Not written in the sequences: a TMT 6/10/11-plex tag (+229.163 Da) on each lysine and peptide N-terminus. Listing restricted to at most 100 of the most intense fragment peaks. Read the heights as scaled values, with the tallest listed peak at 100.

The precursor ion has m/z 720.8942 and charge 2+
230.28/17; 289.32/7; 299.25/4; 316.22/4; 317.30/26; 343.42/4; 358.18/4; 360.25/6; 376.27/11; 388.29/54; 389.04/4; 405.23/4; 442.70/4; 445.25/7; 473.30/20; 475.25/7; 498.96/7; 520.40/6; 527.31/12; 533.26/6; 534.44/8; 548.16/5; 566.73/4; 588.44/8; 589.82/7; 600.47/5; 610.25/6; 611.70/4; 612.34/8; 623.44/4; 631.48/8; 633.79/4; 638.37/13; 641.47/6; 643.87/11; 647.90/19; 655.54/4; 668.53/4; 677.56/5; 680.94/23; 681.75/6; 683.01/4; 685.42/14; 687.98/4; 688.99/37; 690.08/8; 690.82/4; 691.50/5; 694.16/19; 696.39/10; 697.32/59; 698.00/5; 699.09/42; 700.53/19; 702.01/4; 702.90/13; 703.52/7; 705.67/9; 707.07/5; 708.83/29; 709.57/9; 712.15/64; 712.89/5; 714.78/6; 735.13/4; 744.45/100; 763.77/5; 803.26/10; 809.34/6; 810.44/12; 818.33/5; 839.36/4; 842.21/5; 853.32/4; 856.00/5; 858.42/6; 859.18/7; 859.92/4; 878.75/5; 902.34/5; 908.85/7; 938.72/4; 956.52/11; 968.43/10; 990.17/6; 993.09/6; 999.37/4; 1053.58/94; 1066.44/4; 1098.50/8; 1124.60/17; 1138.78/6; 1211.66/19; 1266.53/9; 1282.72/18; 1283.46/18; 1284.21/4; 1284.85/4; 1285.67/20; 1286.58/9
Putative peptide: SAPPN[+0.9840]LWAAQR
Estimated confidence: 99%
Modifications: deamidation on N5
Calculated mass: 1439.7724 Da
Precursor mass error: +1.0 ppm
Bonds covered: 7 of 10
Stretches of unproven order: P4-N5, Q10-R11
Peak annotations: 744.45 is y6, 1053.58 is y9, 712.15 is prec-H2O²⁺, 697.32 is b5, 388.29 is b2, 317.30 is b1, 1124.60 is y10, 810.44 is b6, 527.31 is y9²⁺, 956.52 is y8, 289.32 is a1, 445.25 is y4, 360.25 is a2, 1138.78 is b9, 316.22 is y5²⁺

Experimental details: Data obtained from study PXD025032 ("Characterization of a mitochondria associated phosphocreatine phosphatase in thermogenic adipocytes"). The sample derives from Mus musculus. Digestion: trypsin. Spectra were recorded on Orbitrap Fusion Lumos using CID fragmentation. Fragments were measured at unit resolution, so match them within 0.5 m/z.